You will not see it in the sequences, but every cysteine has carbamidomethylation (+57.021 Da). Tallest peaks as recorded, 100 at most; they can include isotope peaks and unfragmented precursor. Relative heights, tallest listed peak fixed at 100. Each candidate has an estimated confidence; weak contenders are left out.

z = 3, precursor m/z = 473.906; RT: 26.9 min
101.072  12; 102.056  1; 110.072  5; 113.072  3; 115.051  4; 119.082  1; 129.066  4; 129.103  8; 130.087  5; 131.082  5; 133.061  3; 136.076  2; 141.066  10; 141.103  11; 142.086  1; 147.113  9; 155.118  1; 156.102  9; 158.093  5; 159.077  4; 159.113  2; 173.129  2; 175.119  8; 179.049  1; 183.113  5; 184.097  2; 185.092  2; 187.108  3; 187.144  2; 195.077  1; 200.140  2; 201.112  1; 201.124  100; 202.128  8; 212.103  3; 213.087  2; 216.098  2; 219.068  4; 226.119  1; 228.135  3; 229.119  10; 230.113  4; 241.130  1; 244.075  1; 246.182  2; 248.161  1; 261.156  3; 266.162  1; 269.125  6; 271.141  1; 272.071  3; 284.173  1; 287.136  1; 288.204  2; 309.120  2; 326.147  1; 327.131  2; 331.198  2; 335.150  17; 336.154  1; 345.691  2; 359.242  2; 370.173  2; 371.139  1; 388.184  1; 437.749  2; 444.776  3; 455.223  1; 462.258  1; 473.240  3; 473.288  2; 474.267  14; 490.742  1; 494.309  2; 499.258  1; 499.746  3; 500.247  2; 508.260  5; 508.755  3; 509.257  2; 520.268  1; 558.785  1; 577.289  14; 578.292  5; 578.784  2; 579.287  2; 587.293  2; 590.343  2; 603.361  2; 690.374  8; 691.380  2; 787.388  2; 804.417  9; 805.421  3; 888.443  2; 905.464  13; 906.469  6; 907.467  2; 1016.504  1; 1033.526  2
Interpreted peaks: 175.12 (y1 +R) | 335.15 (y2 +C) | 577.29 (y3 +K(gg)) | 690.37 (y4 +L) | 345.69 (y4^2) | 804.42 (y5 +N) | 905.46 (y6 +T) | 1033.53 (y7 +Q) | 229.12 (b2 +DI) | 158.09 (y1-NH3) | 787.39 (y5-NH3) | 888.44 (y6-NH3) | 1016.50 (y7-NH3) | 508.26 (y7-H2O^2) | 508.76 (y7-NH3^2) | 558.79 (y8-H2O^2) | 587.29 (y9-H2O^2) | 201.12 (a2) | 131.08 (GT-CO internal) | 141.07 (GT-H2O internal) | 159.08 (GT internal) | 200.14 (NL-CO internal) | 212.10 (TQ-H2O internal) | 216.10 (TN internal) | 228.14 (NL internal) | 230.11 (TQ internal) | 269.13 (GTQ-H2O internal) | 287.14 (GTQ internal) | 388.18 (GTQT internal) | 101.07 (Imm-Q) | 202.13 (a2 13C) | 336.15 (y2 13C) | 509.26 (y7-NH3^2 13C) | 578.29 (y3 13C) | 691.38 (y4 13C) | 805.42 (y5 13C) | 906.47 (y6 13C) | 907.47 (y6 13C2)
Interpretation: DIGTQTNLK(gg)CR [99%]
Modifications: a diglycine remnant of ubiquitin on K9
Chemical formula: C56H98N20O21S
Calculated mass: 1418.6936 Da
Intensity explained: 63%
Bond coverage: 8 of 10
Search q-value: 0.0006
Species: Homo sapiens
Observed mass: 1418.696 Da
Order not shown by the fragments: D1-I2, G3-T4

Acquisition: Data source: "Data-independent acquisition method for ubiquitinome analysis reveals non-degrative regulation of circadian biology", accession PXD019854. The origin of the sample is Homo sapiens. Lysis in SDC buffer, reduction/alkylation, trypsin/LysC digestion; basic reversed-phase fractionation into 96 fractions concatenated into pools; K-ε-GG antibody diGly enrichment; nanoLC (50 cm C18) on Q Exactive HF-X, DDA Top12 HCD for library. Sample conditions: strain: U2OS; material: cells; treatment: MG132 (proteasome inhibitor); dose: 10 µM; time: 4 h; medium: DMEM with 10% fetal bovine serum; extract: diGly (K-ε-GG) antibody enrichment; fraction: pool P1. enzyme=trypsin. Fragmented using HCD.